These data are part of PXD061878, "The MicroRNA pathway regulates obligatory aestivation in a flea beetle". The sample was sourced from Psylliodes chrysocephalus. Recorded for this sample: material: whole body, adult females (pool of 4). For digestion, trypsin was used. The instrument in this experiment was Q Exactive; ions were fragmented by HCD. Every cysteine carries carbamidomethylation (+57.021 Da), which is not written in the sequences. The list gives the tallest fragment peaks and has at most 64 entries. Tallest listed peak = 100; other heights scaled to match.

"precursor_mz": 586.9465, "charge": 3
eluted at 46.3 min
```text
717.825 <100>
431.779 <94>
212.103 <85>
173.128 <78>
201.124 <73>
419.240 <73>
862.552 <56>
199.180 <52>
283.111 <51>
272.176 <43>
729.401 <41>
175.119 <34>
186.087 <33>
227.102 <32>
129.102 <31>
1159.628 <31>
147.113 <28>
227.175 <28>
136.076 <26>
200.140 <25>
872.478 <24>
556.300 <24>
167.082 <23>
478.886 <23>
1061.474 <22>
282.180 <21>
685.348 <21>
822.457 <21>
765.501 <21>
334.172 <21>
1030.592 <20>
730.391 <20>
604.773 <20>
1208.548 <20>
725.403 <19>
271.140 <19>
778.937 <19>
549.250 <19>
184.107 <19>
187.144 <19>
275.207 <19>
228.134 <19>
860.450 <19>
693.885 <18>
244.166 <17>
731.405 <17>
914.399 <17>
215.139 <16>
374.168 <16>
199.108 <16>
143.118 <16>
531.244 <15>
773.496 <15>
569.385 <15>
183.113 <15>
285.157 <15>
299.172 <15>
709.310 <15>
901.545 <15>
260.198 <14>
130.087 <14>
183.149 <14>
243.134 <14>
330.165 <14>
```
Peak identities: 175.119 y1 +R, 419.240 y3 +PF, 556.300 y4 +H, 685.348 y5 +E, 1061.474 y8 +FND, 531.244 y8²⁺, 1208.548 y9 +F, 604.773 y9²⁺, 717.825 y11²⁺ +PE, 478.886 y11³⁺, 549.250 y13³⁺ +PN, 334.172 y5-H2O²⁺, 709.310 y11-NH3²⁺, 183.149 a2, 374.168 internal PEF
Candidates:
1) IPNPEFFNDEHPFR	0.99
Mods: none | Molecular formula: C82H111N21O23 | Share of listed intensity explained: 24% | Cleavages seen: 8 of 13 | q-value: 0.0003 | Precursor neutral mass: 1757.818 Da